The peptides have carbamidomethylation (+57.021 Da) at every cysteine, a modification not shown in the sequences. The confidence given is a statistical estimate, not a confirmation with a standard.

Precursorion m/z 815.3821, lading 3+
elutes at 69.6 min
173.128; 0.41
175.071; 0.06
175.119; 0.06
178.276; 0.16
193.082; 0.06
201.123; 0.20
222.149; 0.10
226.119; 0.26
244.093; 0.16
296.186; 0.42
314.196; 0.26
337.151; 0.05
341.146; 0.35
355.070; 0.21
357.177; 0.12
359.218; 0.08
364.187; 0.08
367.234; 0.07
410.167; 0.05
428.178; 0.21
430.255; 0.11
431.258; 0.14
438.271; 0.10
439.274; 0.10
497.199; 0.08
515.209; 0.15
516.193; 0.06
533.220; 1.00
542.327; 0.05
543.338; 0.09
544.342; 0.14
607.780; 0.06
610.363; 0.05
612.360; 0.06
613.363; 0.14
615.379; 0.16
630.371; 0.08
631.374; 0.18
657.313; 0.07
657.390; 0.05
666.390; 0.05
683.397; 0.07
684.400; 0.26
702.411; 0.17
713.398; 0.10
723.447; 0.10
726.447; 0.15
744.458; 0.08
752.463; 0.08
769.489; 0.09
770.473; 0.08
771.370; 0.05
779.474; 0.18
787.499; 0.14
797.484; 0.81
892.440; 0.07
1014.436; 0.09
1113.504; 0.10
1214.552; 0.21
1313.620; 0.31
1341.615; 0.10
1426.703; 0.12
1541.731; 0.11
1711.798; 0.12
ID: TVYVIHPN[Deamidated]CEVLDQLEPQDSS 85%
Mods: deamidation on N8
Backbone bonds with an ion: 9 of 20
Taxon: Saccharomyces cerevisiae
Interpreted peaks:
- a2, 173.13
- y2-H2O, 175.07
- y2, 193.08
- b2, 201.12
- internal PQD, 341.15
- internal LDQ, 357.18
- b3, 364.19
- internal PQDS, 428.18
- y5-H2O, 515.21
- y5-NH3, 516.19
- y5, 533.22
- b10²⁺, 607.78
- b11²⁺, 657.31
- b6, 713.40
- b13²⁺, 771.37
- y10-H2O, 1113.50
- b10, 1214.55
- b11, 1313.62
- y12-H2O, 1341.62
- b12, 1426.70
- b13, 1541.73

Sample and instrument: Sample species: Saccharomyces cerevisiae. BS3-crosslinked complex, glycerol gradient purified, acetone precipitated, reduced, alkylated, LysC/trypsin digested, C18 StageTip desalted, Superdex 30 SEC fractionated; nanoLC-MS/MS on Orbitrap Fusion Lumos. The sample: run type: fraction series; material: purified MCM2-7 double hexamer-Sld3/Sld7 protein complex; treatment: BS3 crosslinking; dose: 5 mM BS3; extract: tryptic peptides, size exclusion enriched crosslinked peptides; fraction: SEC fraction 8. Digestion enzyme: trypsin. The measurements were made on Orbitrap Fusion Lumos.